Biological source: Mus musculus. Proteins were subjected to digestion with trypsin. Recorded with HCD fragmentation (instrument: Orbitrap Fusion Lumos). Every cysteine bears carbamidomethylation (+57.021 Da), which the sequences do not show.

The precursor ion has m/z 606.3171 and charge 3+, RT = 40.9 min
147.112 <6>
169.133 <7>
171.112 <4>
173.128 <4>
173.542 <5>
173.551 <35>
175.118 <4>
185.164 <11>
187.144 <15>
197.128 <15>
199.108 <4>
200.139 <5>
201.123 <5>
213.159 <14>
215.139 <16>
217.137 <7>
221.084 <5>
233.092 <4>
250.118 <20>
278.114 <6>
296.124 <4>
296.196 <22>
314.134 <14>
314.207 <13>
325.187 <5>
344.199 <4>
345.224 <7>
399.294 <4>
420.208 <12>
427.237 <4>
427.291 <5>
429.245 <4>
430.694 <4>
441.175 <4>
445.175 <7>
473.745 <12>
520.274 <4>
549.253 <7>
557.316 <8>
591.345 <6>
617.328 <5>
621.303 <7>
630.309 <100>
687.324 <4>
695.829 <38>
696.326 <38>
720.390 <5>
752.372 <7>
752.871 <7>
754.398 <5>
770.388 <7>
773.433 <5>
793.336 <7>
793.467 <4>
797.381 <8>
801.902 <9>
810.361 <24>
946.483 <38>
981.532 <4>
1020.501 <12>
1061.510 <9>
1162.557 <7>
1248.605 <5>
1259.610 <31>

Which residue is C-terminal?
Lysine (K)

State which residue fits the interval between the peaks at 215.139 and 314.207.
The gap amounts to 99.068; the matching residue is valine (V) at residue mass 99.068.

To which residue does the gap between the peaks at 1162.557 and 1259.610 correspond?
The separation is 97.053, consistent with proline (P) at residue mass 97.053.

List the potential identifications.
1. LTVLMPTDPEEASASKK	firm

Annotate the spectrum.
{"147.112": "y1", "171.112": "internal PT-28", "173.128": "internal TV-28", "185.164": "internal VL-28", "187.144": "a2", "197.128": "b2-18", "199.108": "internal PT", "201.123": "internal TV", "213.159": "internal VL", "215.139": "b2", "296.124": "internal PTD-18", "296.196": "b3-18", "314.134": "internal PTD", "314.207": "b3", "344.199": "internal VLM", "399.294": "a4", "427.291": "b4", "445.175": "internal MPTD", "473.745": "y9(2+)", "591.345": "y6", "621.303": "y12-18(2+)", "630.309": "y12(2+)", "695.829": "y13(2+)", "696.326": "y13(2+) isotope", "720.390": "y7", "752.372": "y14(2+)", "752.871": "y14(2+) isotope", "801.902": "y15(2+)", "946.483": "y9", "1061.510": "y10", "1162.557": "y11", "1259.610": "y12"}

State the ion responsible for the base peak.
The peak at m/z 630.309 comes from y12(2+), that is, the last 12 residues (PTDPEEASASKK), charge 2+.

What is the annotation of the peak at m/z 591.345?
The peak at m/z 591.345 is assigned to y6, which represents the last 6 residues (ASASKK), charge 1+.